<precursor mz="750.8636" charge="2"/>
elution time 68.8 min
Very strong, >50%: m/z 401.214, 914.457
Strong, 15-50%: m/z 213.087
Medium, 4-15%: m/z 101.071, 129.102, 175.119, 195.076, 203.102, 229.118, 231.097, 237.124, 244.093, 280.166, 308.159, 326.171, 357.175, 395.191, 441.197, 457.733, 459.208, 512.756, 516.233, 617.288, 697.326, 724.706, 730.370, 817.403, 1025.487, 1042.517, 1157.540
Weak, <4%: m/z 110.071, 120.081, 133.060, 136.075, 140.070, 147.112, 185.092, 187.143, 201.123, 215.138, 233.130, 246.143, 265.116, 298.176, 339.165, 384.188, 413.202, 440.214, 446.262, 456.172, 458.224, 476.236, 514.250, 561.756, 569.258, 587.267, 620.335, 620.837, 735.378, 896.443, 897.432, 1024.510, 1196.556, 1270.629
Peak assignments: [(175.119, "y1"), (401.214, "y3"), (617.288, "y5"), (730.370, "y6"), (817.403, "y7"), (914.457, "y8"), (457.733, "y8++"), (1042.517, "y9"), (1157.540, "y10"), (1270.629, "y11"), (231.097, "b2"), (459.208, "b4"), (587.267, "b5"), (384.188, "y3-NH3"), (357.175, "y6-NH3++"), (896.443, "y8-H2O"), (897.432, "y8-NH3"), (1024.510, "y9-H2O"), (1025.487, "y9-NH3"), (512.756, "y9-H2O++"), (213.087, "b2-H2O"), (326.171, "b3-H2O"), (441.197, "b4-H2O"), (569.258, "b5-H2O"), (203.102, "a2"), (185.092, "internal PS"), (187.143, "internal TL-CO"), (201.123, "internal SL"), (215.138, "internal TL"), (229.118, "internal LD"), (244.093, "internal DQ"), (280.166, "internal PSL-H2O"), (298.176, "internal PSL"), (458.224, "internal TLDQ"), (514.250, "internal PSLTD"), (101.071, "Q immonium")]
Top candidate: ETLDQPSLTDPER
Probability: 99%
Not ruled out: none
PTMs: none; Elemental formula: C62H101N17O26; Precursor mass error: +1.5 ppm; Cleavages seen: 9 of 12; Species: Mus musculus; Residues the ladder does not order: E1-T2, T9-D10, P11-E12

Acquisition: The sample was sourced from Mus musculus. Membrane preparations extracted with 100 mM Na2CO3 pH 11, pellets solubilized in ComplexioLyte91, short SDS-PAGE, in-gel tryptic digestion; nanoLC C18 reversed-phase, LTQ Orbitrap XL (also Q Exactive HF-X), label-free quantification. Conditions of this sample: genotype: wild type; material: heart; extract: integral membrane fraction (carbonate-extracted); time: adult. Proteolysis: trypsin.